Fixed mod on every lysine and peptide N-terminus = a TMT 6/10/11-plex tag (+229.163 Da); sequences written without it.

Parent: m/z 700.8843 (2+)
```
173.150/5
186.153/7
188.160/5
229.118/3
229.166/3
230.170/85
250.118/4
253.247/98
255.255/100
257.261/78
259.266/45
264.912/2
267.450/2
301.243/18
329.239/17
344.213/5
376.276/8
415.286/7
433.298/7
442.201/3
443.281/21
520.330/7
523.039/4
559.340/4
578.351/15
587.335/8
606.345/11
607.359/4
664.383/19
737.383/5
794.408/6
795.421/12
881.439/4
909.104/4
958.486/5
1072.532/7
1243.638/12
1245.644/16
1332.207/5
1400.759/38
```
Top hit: VNYMGSSGK, 99%
Formula: C55[13C]8H103N13[15N]2O18S; Species: Pisum sativum; Precursor neutral mass: 1399.754 Da; Order taken from the database: none
Assignments:
y1 +K 376.276
y2 +G 433.298
y3 +S 520.330
y4 +S 607.359
y5 +G 664.383
y6 +M 795.421
y7 +Y 958.486
y8 +N 1072.532
b1 +V 329.239
b2 +N 443.281
b3 +Y 606.345
b4 +M 737.383
b5 +G 794.408
b6 +S 881.439
a1 301.243
a2 415.286
a3 578.351
precursor 1400.759
intact tag 230.170

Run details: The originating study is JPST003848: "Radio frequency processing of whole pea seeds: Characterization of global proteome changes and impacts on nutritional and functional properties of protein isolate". Biological source: Lathyrus oleraceus subsp. oleraceus. Sample details: material: seed protein isolate. Digested with trypsin. Data were collected on Q Exactive.